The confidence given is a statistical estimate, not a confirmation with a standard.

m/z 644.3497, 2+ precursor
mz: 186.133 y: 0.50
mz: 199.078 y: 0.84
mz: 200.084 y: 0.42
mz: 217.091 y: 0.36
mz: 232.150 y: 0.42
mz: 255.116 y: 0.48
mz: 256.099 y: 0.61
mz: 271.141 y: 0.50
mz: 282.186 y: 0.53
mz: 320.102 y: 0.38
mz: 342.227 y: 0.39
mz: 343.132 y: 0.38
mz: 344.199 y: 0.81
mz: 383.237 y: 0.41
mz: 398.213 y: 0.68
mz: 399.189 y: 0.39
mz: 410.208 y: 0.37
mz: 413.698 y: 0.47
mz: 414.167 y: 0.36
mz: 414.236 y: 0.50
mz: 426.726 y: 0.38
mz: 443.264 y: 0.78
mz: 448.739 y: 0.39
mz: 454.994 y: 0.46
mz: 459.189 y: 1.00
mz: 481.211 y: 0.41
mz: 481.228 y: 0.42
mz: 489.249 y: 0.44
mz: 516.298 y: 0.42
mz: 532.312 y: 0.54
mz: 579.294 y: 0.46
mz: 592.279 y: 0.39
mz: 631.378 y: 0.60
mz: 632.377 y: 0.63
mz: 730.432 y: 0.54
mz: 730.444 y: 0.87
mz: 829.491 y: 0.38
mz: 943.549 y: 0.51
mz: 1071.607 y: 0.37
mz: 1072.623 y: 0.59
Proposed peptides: {"DTGANVVVTGGKVA": 0.90}
Modified residues: none
Bond coverage: 6 of 13
Residues the ladder does not order: D1-T2, G3-A4, T9-A14
Peak annotations:
mz: 186.133 y: 0.50 label: ?
mz: 199.078 y: 0.84 label: ?
mz: 200.084 y: 0.42 label: ?
mz: 217.091 y: 0.36 label: ?
mz: 232.150 y: 0.42 label: ?
mz: 255.116 y: 0.48 label: ?
mz: 256.099 y: 0.61 label: ?
mz: 271.141 y: 0.50 label: ?
mz: 282.186 y: 0.53 label: ?
mz: 320.102 y: 0.38 label: ?
mz: 342.227 y: 0.39 label: ?
mz: 343.132 y: 0.38 label: ?
mz: 344.199 y: 0.81 label: ?
mz: 383.237 y: 0.41 label: ?
mz: 398.213 y: 0.68 label: ?
mz: 399.189 y: 0.39 label: ?
mz: 410.208 y: 0.37 label: ?
mz: 413.698 y: 0.47 label: ?
mz: 414.167 y: 0.36 label: ?
mz: 414.236 y: 0.50 label: y5-NH3
mz: 426.726 y: 0.38 label: ?
mz: 443.264 y: 0.78 label: ?
mz: 448.739 y: 0.39 label: ?
mz: 454.994 y: 0.46 label: ?
mz: 459.189 y: 1.00 label: b5
mz: 481.211 y: 0.41 label: ?
mz: 481.228 y: 0.42 label: ?
mz: 489.249 y: 0.44 label: ?
mz: 516.298 y: 0.42 label: ?
mz: 532.312 y: 0.54 label: y6
mz: 579.294 y: 0.46 label: ?
mz: 592.279 y: 0.39 label: ?
mz: 631.378 y: 0.60 label: y7
mz: 632.377 y: 0.63 label: ?
mz: 730.432 y: 0.54 label: ?
mz: 730.444 y: 0.87 label: y8
mz: 829.491 y: 0.38 label: ?
mz: 943.549 y: 0.51 label: y10
mz: 1071.607 y: 0.37 label: y12
mz: 1072.623 y: 0.59 label: ?

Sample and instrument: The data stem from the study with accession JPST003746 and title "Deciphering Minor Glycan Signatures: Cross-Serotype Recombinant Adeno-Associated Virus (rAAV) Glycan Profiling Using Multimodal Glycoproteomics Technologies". Sample conditions: organism: adeno-associated virus (recombinant vector); strain: AAV serotype 5; material: purified recombinant AAV vector preparation. Proteolysis: Asp-N. Instrument = timsTOF fleX MALDI-2.